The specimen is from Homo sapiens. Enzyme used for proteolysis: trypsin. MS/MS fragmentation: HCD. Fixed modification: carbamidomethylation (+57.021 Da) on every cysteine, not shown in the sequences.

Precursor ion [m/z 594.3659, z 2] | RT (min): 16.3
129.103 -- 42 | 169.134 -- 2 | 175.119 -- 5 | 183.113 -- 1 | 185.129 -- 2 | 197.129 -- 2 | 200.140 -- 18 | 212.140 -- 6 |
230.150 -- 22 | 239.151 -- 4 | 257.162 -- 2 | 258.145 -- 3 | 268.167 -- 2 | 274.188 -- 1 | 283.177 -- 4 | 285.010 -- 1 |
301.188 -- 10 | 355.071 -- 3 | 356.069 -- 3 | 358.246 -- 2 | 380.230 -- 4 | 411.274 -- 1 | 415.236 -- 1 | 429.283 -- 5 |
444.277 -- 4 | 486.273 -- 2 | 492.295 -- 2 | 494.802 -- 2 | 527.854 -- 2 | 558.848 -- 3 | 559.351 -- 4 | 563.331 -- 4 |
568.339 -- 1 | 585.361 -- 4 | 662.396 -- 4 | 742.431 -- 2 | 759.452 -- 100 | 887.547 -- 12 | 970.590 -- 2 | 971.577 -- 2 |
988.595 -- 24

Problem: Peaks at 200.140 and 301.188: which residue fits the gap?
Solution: The distance between the peaks is 101.048, which fits the residue mass of threonine (T), 101.048.

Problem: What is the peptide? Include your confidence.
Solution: AKTKPVAFAVR - very strong

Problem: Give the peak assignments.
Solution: 175.119 = y(1)+; 274.188 = y(2)+; 492.295 = y(4)+; 563.331 = y(5)+; 662.396 = y(6)+; 759.452 = y(7)+; 380.230 = y(7)++; 887.547 = y(8)+; 444.277 = y(8)++; 988.595 = y(9)+; 494.802 = y(9)++; 558.848 = y(10)++; 200.140 = b(2)+; 301.188 = b(3)+; 429.283 = b(4)+; 257.162 = y(2)-NH3+; 742.431 = y(7)-NH3+; 970.590 = y(9)-H2O+; 971.577 = y(9)-NH3+; 183.113 = b(2)-NH3+; 283.177 = b(3)-H2O+; 411.274 = b(4)-H2O+; 585.361 = p-H2O++; 169.134 = internal-PV-CO; 197.129 = internal-PV; 212.140 = internal-KT-H2O; 230.150 = internal-KT; 268.167 = internal-PVA; 358.246 = internal-KTK; 415.236 = internal-PVAF; 486.273 = internal-PVAFA; 559.351 = y(10)++ isotope

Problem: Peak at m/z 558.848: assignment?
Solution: You are looking at y(10)++ at m/z 558.848, which corresponds to the last 10 residues (KTKPVAFAVR), charge 2+.